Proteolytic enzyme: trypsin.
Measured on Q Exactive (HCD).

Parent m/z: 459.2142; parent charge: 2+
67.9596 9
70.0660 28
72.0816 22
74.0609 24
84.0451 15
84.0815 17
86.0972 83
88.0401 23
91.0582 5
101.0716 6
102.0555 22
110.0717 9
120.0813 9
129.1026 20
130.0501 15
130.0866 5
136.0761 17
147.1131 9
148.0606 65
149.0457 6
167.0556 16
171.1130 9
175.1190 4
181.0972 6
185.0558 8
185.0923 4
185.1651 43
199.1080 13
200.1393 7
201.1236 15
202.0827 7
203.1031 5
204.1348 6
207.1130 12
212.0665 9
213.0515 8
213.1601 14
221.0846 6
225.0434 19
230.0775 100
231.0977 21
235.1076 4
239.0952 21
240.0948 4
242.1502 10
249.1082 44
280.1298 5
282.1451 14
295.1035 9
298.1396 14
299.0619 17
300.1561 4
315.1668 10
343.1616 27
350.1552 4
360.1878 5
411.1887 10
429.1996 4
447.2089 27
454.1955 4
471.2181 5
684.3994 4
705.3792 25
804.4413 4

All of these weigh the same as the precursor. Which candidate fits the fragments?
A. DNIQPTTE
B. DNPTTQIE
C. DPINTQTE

DNIQPTTE (A). Compare the matched b and y ions: 7 for A, 2 for B and 2 for C.

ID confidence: 99%
Annotated peaks:
ion	m/z
y1	148.06
y2	249.11
y3	350.16
y4	447.21
b2	230.08
b3	343.16
b4	471.22
y1-H2O	130.05
y2-H2O	231.10
y4-H2O	429.20
b2-H2O	212.07
b2-NH3	213.05
b4-NH3	454.20
a1	88.04
a2	202.08
a3	315.17
int PT-CO	171.11
int PT-H2O	181.10
int TT-H2O	185.09
int PT	199.11
int TT	203.10
int IQ	242.15
int PTT-H2O	282.15
int PTT	300.16
imm(P)	70.07
imm(T)	74.06
imm(E-H2O)	84.05
imm(L/I)	86.10
imm(Q)	101.07
imm(E)	102.06